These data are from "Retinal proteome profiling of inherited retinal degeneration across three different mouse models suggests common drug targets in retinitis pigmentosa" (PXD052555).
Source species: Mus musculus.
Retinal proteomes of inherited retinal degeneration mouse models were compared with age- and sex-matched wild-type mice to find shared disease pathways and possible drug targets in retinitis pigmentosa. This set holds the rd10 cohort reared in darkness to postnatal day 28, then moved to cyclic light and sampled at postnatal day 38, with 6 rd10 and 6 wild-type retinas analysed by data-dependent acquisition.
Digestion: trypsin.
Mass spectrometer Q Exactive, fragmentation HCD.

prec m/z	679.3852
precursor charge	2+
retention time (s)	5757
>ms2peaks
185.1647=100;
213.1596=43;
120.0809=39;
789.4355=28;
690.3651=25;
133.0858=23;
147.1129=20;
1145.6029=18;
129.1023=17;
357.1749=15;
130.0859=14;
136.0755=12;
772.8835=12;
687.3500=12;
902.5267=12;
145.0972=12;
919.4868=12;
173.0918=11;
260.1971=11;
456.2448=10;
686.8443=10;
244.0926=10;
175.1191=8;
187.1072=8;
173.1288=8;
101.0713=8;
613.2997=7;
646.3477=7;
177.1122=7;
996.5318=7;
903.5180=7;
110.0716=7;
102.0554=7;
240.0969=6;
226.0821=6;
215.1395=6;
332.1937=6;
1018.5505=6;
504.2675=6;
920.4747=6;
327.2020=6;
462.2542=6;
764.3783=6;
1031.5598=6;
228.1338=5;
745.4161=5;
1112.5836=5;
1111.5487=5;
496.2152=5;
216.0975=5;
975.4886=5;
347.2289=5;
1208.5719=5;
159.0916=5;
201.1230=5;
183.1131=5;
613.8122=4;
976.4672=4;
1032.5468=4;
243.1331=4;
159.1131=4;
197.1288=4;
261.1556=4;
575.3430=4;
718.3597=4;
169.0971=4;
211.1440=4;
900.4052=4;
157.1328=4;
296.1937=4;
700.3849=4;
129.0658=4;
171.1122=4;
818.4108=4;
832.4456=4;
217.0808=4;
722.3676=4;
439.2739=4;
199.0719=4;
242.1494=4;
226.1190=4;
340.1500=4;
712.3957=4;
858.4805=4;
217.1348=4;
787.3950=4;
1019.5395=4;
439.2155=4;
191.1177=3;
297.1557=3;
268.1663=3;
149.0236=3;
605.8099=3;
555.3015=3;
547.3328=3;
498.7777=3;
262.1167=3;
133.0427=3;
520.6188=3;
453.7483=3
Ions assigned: 185.1647 is a2; 213.1596 is b2; 789.4355 is y7; 690.3651 is y6; 147.1129 is y1; 1145.6029 is y10; 129.1023 is y1-H2O; 357.1749 is internal LNE; 130.0859 is y1-NH3; 902.5267 is y8; 260.1971 is y2; 456.2448 is b4; 102.0554 is imm. E; 504.2675 is y4; 327.2020 is b3; 1031.5598 is y9; 439.2155 is b4-NH3
Proposed peptides:
- VLNELVSVEDLK, 99%
Modifications: none
Calculated mass: 1356.7500 Da
Share of listed intensity explained: 41%
Cleavages seen: 8 of 11
Protein match: Mitochondrial fission 1 protein (Fis1, Q9CQ92)
Organism: Mus musculus
Observed mass: 1356.756 Da
Cleavage: one end was not made by the enzyme
Stretches of unproven order: V1-L2, S7-V8, E9-D10